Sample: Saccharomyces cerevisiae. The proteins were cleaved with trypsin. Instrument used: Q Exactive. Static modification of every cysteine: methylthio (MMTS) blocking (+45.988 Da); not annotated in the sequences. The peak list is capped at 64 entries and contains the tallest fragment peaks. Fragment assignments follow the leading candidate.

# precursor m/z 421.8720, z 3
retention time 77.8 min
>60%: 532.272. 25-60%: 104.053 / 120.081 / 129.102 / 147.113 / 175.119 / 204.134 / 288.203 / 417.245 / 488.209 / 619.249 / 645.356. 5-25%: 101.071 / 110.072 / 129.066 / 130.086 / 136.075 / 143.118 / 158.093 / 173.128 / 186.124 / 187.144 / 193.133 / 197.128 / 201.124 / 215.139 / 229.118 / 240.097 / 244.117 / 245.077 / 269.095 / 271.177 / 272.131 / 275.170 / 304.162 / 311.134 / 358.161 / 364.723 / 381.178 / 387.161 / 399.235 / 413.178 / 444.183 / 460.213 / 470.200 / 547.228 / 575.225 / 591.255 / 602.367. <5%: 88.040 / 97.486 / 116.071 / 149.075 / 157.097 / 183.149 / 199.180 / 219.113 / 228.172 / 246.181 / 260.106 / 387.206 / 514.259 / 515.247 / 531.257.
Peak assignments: 88.040: a1; 104.053: imm M; 158.093: y1-NH3; 175.119: y1; 201.124: internal ID-CO; 229.118: internal ID; 245.077: internal DE; 271.177: y2-NH3; 272.131: b2; 288.203: y2; 358.161: b6-NH3²⁺; 387.161: b3; 399.235: y3-H2O; 417.245: y3; 460.213: a4; 470.200: b4-H2O; 488.209: b4; 514.259: y4-H2O; 515.247: y4-NH3; 532.272: y4; 591.255: a5; 619.249: b5; 645.356: y5
Suggested sequence: DRDTMIDELR
Confidence: 99%
Formula: C50H86N16O20S
Calculated mass: 1262.5925 Da
Precursor mass error: +1.3 ppm
Explained intensity: 60%
Backbone bonds with an ion: 8 of 9
Source protein: Phospholipid-transporting ATPase DNF1 (DNF1, P32660)
Observed mass: 1262.594 Da
Order not shown by the fragments: D1-R2